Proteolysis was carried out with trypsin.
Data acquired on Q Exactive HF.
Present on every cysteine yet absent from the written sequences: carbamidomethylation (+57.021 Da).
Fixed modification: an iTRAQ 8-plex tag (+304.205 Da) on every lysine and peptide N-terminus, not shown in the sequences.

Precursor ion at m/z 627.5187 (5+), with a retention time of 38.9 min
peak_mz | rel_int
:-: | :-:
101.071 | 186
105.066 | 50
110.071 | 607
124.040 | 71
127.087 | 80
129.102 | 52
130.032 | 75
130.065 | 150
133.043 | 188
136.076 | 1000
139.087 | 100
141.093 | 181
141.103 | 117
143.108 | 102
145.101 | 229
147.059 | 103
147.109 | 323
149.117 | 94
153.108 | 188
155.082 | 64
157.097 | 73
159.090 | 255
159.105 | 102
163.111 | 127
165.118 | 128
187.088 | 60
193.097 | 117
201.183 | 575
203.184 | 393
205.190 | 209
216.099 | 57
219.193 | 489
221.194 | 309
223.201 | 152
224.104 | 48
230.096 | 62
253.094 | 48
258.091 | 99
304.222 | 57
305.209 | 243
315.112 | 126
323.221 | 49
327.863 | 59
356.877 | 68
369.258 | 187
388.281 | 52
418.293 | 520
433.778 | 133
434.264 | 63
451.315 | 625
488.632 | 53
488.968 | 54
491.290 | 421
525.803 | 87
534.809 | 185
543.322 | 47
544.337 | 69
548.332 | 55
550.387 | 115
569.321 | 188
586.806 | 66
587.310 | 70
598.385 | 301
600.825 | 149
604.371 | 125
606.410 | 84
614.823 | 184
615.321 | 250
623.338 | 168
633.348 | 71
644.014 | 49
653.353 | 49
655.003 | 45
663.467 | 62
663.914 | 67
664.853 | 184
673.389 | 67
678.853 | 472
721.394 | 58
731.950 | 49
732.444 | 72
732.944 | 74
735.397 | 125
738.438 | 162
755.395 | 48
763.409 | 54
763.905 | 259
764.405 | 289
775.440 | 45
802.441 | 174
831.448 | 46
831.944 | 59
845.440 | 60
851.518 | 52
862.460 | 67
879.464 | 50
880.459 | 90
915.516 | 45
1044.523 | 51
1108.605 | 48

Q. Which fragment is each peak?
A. {"immonium Q": 101.071, "immonium C(cam)": 133.043, "immonium Y": 136.076, "intact tag": 305.209, "int GPC": 315.112, "b1^2+": 369.258, "b2^2+": 433.778, "y1": 451.315, "b3^2+": 491.290, "b4-H2O^2+": 525.803, "b4^2+": 534.809, "y7^2+": 586.806, "y7^2+ isotope": 587.310, "y2": 598.385, "b5^2+": 614.823, "y8^2+": 615.321, "b6^2+": 678.853, "b7^2+": 735.397, "y4-CH4SO": 738.438, "b8-NH3^2+": 755.395, "b8^2+": 763.905, "b8^2+ isotope": 764.405, "y4": 802.441, "b9^2+": 845.440, "y5": 915.516, "y7-CH4SO": 1108.605}

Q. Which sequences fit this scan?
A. KEDSCQLGYSQGPCLGM(+15.99)FK [very strong, 99%]

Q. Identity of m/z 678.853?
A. m/z 678.853 = b6^2+; the first 6 residues (KEDSCQ), charge 2+.

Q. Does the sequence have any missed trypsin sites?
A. 1 in total, after K1.